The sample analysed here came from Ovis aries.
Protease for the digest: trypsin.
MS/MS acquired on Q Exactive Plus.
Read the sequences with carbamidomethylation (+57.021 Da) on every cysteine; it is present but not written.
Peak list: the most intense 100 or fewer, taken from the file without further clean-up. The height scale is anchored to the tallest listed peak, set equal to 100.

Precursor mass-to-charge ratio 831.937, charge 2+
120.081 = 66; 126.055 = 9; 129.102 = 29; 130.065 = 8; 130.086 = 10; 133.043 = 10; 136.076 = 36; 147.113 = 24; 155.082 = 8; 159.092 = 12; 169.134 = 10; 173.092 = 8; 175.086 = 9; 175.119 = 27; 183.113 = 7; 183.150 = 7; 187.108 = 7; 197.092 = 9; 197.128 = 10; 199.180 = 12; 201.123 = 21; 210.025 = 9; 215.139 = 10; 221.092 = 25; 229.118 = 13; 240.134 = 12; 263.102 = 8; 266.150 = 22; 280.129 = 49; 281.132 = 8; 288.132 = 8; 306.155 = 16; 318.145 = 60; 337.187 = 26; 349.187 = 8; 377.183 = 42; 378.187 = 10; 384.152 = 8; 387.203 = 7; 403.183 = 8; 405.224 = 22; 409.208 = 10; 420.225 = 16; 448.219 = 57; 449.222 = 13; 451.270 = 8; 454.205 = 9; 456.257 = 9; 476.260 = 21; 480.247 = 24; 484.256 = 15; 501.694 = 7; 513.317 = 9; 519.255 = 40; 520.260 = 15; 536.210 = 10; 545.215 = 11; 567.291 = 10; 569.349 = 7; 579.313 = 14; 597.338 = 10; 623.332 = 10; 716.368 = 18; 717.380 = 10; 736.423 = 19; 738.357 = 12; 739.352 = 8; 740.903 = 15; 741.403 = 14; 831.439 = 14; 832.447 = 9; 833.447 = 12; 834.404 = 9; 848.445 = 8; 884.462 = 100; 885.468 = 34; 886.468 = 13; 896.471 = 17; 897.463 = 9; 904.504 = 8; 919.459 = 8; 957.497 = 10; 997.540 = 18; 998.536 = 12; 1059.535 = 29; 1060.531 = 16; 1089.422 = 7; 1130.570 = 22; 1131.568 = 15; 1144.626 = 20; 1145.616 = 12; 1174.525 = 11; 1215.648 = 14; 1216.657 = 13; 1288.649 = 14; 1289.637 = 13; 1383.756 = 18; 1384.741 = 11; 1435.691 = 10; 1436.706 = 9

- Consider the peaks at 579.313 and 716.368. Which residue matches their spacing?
  Peak-to-peak difference 137.055; matches histidine (H), residue mass 137.059.

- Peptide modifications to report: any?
  Yes: cyclisation to pyroglutamate on the N-terminus.

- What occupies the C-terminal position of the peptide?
  Residue: lysine (K).

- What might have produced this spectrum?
  [-17.0265]-QAPPAAFIPAHVAFDK
Posterior probability: 0.99
Other contenders: none

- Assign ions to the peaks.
  120.081: imm(F)
129.102: y1-18
130.086: y1-17
147.113: y1
155.082: a2
240.134: int. PAA
263.102: b3-17
266.150: int. APP
280.129: b3
281.132: b3 isotope
306.155: int. PAH
337.187: int. APPA
349.187: a4
377.183: b4
378.187: b4 isotope
387.203: int. PAAF
405.224: int. PAHV
409.208: y3
420.225: a5
448.219: b5
449.222: b5 isotope
476.260: int. PAHVA
480.247: y4
484.256: int. PPAAF
519.255: b6
520.260: b6 isotope
579.313: y5
597.338: int. PPAAFI
623.332: int. PAHVAF
716.368: y6
740.903: y14^2
741.403: y14^2 isotope
884.462: y8
885.468: y8 isotope
886.468: y8 2nd isotope
997.540: y9
998.536: y9 isotope
1144.626: y10
1215.648: y11
1216.657: y11 isotope
1383.756: y13

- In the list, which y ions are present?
  y1, y3, y4, y5, y6, y8, y9, y10, y11, y13 and y14.

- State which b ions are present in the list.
  b3, b4, b5 and b6.

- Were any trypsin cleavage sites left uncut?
  Count: 0.

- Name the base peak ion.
  m/z 884.462: y8, the last 8 residues (PAHVAFDK), charge 1+.